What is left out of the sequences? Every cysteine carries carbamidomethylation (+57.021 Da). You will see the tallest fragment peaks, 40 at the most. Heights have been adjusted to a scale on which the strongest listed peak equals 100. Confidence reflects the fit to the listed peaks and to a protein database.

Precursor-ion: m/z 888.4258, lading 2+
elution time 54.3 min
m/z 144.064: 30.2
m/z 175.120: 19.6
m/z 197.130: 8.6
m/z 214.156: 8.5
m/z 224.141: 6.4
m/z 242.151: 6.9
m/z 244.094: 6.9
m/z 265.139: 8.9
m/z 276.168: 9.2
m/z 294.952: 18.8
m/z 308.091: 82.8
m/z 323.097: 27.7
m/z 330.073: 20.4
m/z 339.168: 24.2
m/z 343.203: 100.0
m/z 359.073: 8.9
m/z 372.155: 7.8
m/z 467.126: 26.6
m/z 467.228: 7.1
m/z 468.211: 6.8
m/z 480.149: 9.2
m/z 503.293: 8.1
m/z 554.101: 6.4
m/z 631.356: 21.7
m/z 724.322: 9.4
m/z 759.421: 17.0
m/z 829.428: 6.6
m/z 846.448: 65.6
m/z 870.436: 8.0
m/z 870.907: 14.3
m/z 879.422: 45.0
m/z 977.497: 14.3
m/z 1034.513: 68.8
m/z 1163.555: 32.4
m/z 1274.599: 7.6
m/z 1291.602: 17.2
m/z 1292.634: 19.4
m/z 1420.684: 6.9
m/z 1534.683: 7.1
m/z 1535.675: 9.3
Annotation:
ion	m/z
y1+ +R	175.120
y2+ +T	276.168
y4+ +NL	503.293
y5+ +Q	631.356
y6+ +Q	759.421
y7+ +S	846.448
y8+ +M	977.497
y9+ +G	1034.513
y10+ +E	1163.555
y11+ +Q	1291.602
b2+ +QL	242.151
y7-NH3+	829.428
b2-H2O+	224.141
b3-NH3+	339.168
b4-H2O+	467.228
b4-NH3+	468.211
a2+	214.156
precursor-H2O++	879.422
internal-NE	244.094
internal-NEQ	372.155
Proposed peptide: QLNEQEGMSQQNLTR
Probability correct: 99%
Modified residues: none
Elemental formula: C70H118N24O28S
Calculated mass: 1774.8268 Da
Share of listed intensity explained: 48%
Bond coverage: 11 of 14
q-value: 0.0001
Neutral mass: 1774.837 Da
Order not fixed by the main ion series: Q1-L2, N3-E4, N12-L13

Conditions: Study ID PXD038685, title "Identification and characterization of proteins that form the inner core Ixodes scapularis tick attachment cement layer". The study covers Ixodes scapularis and Oryctolagus cuniculus. Sample conditions: extract: urea protein extract, trypsin digest. Enzyme: trypsin. These spectra were measured on Q Exactive HF.